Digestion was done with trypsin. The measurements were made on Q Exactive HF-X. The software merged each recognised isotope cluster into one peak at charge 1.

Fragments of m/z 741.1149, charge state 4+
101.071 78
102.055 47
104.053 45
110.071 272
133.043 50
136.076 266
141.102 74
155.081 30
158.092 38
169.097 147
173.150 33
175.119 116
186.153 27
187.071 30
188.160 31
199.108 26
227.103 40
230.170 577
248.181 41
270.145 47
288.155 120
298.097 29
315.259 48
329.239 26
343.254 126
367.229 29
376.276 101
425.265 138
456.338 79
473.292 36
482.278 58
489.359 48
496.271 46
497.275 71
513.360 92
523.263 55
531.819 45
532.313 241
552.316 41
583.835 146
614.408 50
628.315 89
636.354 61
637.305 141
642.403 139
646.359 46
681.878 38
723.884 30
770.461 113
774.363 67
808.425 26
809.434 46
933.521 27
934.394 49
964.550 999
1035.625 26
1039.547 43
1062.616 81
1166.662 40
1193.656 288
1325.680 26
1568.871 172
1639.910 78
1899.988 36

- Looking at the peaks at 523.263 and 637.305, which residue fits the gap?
  Gap 114.042: asparagine (N), residue mass 114.043.

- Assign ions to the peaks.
  cleaved tag	230.17
H immonium	110.07
Y immonium	136.08
b9	1568.87
y5	637.31
b4	642.40
b1	343.25
y1	175.12
b5	770.46
b3	513.36
b2	456.34
Q immonium	101.07
b10	1639.91
y6	774.36
int(YK[+229.1629]D)	636.35
y4	523.26
C(cam) immonium	133.04
a4	614.41
y7	934.39
a1	315.26
E immonium	102.06
M immonium	104.05
y1-NH3	158.09
b12	1899.99
b6	933.52

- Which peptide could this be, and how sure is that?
  [+229.1629]-LLGEQYYK[+229.1629]DAMEQC[+57.0215]HNYNAR - 99%

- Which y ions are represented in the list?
  y1, y4, y5, y6 and y7.

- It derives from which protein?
  Zinc finger protein ubi-d4 (DPF2, Q92785), residues 11 to 30.

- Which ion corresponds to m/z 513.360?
  What appears at m/z 513.360 is b3, namely the first 3 residues (LLG), charge 1+.